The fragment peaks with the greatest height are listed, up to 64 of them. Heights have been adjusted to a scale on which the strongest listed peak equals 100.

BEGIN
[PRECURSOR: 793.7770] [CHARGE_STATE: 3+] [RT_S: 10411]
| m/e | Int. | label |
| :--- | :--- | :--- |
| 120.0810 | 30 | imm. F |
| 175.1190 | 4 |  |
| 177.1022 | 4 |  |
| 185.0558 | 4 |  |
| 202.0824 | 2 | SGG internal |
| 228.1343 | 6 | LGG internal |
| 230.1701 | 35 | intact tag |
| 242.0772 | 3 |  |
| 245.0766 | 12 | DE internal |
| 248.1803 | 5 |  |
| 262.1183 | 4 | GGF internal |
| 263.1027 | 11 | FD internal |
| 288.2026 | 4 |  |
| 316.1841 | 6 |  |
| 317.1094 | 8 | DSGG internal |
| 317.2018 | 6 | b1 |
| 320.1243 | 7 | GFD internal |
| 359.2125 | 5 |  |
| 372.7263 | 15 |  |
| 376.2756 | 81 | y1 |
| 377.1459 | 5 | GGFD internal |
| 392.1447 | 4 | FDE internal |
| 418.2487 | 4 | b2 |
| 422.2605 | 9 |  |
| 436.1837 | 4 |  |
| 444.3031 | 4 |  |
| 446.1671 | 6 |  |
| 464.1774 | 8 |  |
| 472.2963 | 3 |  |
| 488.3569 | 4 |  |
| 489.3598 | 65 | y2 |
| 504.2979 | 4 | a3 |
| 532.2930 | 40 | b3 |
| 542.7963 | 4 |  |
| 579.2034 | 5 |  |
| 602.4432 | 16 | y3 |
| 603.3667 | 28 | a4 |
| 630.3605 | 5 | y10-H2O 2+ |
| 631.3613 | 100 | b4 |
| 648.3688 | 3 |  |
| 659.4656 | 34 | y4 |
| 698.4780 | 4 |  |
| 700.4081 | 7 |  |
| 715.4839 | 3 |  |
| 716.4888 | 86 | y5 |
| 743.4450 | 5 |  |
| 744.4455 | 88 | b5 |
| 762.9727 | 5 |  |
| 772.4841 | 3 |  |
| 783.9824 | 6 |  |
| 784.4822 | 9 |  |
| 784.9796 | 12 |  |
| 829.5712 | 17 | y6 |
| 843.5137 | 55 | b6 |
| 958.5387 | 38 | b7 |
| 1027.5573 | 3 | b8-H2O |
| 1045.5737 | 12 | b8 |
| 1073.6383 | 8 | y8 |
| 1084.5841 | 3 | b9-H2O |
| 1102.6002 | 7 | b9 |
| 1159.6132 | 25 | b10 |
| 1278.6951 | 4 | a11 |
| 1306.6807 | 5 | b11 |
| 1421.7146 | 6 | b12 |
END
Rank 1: [+229.1629]-STNVIVDSGGFDELGGLLK[+229.1629] [very strong]
Mods: a TMT 6/10/11-plex tag on the N-terminus and a TMT 6/10/11-plex tag on K19 | Elemental formula: C100[13C]8H177N23[15N]2O34 | Mass error: -0.3 ppm | Bonds covered: 18 of 18 | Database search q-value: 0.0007 | Source protein: Phosphatidylinositol-binding clathrin assembly protein (PICALM, Q13492) | Precursor neutral mass: 2378.309 Da | Order not fixed by the main ion series: none

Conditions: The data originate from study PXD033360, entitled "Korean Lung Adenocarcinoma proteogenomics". The biological material was derived from Homo sapiens. Sample details: material: lung tissue; clinical group: never-smoker lung adenocarcinoma without EGFR or ALK alteration; extract: tryptic peptides, high-pH reversed-phase fraction, global proteome; fraction: 18. The enzyme used for digestion was trypsin. The mass spectrometer used was Q Exactive, with HCD as the fragmentation method.